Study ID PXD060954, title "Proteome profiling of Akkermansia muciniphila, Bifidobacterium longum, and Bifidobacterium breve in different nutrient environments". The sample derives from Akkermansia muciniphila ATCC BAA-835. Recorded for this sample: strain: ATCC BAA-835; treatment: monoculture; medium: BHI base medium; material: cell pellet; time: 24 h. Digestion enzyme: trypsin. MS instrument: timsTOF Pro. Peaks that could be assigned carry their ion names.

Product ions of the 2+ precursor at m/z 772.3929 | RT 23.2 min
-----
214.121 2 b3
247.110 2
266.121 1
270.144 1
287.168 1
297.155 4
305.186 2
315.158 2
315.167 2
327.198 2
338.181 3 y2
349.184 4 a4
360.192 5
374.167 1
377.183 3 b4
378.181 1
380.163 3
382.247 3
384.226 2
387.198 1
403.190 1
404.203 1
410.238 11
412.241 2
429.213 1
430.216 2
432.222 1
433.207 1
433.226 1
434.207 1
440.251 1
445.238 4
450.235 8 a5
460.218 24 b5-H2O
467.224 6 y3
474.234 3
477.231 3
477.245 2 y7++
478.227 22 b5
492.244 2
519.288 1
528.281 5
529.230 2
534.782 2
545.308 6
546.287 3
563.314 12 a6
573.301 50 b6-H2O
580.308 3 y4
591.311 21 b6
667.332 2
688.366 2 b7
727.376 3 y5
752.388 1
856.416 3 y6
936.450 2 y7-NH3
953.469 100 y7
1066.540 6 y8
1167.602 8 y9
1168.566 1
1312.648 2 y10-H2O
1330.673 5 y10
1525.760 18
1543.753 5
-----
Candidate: GGVYTIPEFLEYR [secure, 99%]
Monoisotopic mass: 1542.7718 Da
Error: -0.4 ppm
Intensity explained: 72%
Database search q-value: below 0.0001